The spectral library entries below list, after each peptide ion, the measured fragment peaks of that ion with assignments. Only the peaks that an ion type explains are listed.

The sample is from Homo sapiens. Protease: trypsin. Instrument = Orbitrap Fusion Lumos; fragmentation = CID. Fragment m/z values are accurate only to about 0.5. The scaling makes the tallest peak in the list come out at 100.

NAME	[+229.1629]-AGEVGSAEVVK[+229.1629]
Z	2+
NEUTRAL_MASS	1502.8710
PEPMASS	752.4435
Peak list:
x:487.31 h:100 ann:b3
x:918.58 h:97 ann:y7
x:930.51 h:82 ann:b8
x:1128.62 h:81 ann:b10
x:1017.64 h:79 ann:y8
x:376.24 h:78 ann:y1
x:743.54 h:70 ann:prec-H2O^2
x:1029.60 h:70 ann:b9
x:574.42 h:59 ann:y3
x:586.32 h:55 ann:b4
x:475.36 h:50 ann:y2
x:730.44 h:39 ann:b6
x:1203.72 h:36 ann:y10
x:774.51 h:29 ann:y5
x:703.46 h:25 ann:y4
x:801.46 h:24 ann:b7
x:1146.61 h:22 ann:y9
x:459.29 h:22 ann:a3
x:643.34 h:22 ann:b5
x:861.58 h:20 ann:y6
x:301.22 h:17 ann:b1
x:558.29 h:16 ann:a4
x:273.16 h:9 ann:a1
x:783.47 h:8 ann:b7-H2O
x:1001.62 h:8 ann:a9
x:712.34 h:8 ann:b6-H2O
x:702.53 h:7 ann:a6
x:902.54 h:7 ann:a8
x:685.43 h:6 ann:y4-H2O
//
Probability: 99%

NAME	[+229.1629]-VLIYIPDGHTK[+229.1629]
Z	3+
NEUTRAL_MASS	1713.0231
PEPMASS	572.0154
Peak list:
x:566.37 h:100 ann:prec-H2O^3
x:442.48 h:85 ann:y6^2
x:550.93 h:34 ann:b8^2
x:831.61 h:33 ann:b5
x:718.47 h:32 ann:b4
x:477.36 h:32 ann:y2
x:376.25 h:24 ann:y1
x:555.33 h:21 ann:b3
x:336.34 h:19 ann:y4^2
x:619.67 h:16 ann:b9^2
x:883.52 h:13 ann:y6
x:478.31 h:13 ann:y2 iso1
x:670.35 h:10 ann:b10^2
x:1043.60 h:9 ann:b7
x:333.14 h:8 ann:y7^3
x:377.25 h:7 ann:y1 iso1
x:407.28 h:6 ann:b5-H2O^2
//
Probability: 99%

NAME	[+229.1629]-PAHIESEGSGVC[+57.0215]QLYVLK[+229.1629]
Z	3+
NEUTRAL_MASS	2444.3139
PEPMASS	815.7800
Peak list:
x:979.05 h:100 ann:b16^2
x:847.97 h:98 ann:b14^2
x:929.51 h:90 ann:b15^2
x:751.52 h:80 ann:y4
x:588.57 h:62 ann:y3
x:1035.63 h:55 ann:b17^2
x:489.38 h:54 ann:y2
x:791.48 h:51 ann:y12^2 or b13^2
x:376.26 h:29 ann:y1
x:647.40 h:23 ann:b11^2
x:727.34 h:22 ann:b12^2 or y11^2
x:1152.65 h:20 ann:y7
x:864.64 h:19 ann:y5
x:597.84 h:14 ann:b10^2
x:1293.61 h:14 ann:b11
x:992.65 h:11 ann:y6
x:777.44 h:9 ann:b5
x:1137.60 h:5 ann:b9
x:576.88 h:5 ann:y7^2
x:752.61 h:3 ann:y4 iso1
x:1153.54 h:3 ann:y7 iso1
x:1194.57 h:3 ann:b10
x:865.53 h:3 ann:y5 iso1
x:1453.68 h:3 ann:b12
x:490.37 h:3 ann:y2 iso1
x:1026.57 h:3 ann:b17-H2O^2
x:570.44 h:2 ann:y3-H2O
x:535.36 h:2 ann:b3
x:1050.47 h:2 ann:b8
x:525.83 h:2 ann:b8^2
x:569.36 h:2 ann:b9^2
x:1294.59 h:2 ann:b11 iso1
//
Probability: 98%

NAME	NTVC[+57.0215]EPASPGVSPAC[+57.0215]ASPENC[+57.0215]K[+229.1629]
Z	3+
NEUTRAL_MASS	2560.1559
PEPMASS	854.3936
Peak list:
x:725.68 h:100 ann:y11^2
x:979.76 h:43 ann:y17^2
x:682.07 h:42 ann:y10^2
x:876.42 h:33 ann:y5
x:1112.50 h:29 ann:b11
x:1113.49 h:24 ann:b11 iso1
x:877.40 h:17 ann:y5 iso1
x:438.79 h:14 ann:y5^2
x:963.45 h:13 ann:y6
x:604.16 h:12 ann:b5
x:772.31 h:12 ann:b7
x:964.43 h:9 ann:y6 iso1
x:895.29 h:9 ann:y15^2
x:1199.49 h:8 ann:b12
x:773.29 h:8 ann:b7 iso1
x:482.24 h:7 ann:y6^2
x:1094.44 h:6 ann:b11-H2O
x:536.30 h:5 ann:y2
x:650.34 h:5 ann:y3
x:376.15 h:5 ann:y1
x:1034.47 h:5 ann:y7
x:1685.71 h:4 ann:b17
x:1363.59 h:4 ann:y10 iso1
x:1362.62 h:4 ann:y10
x:605.18 h:3 ann:b5 iso1
x:779.28 h:3 ann:y4
x:586.25 h:3 ann:b5-H2O
x:1194.47 h:2 ann:y8
//
Probability: 99%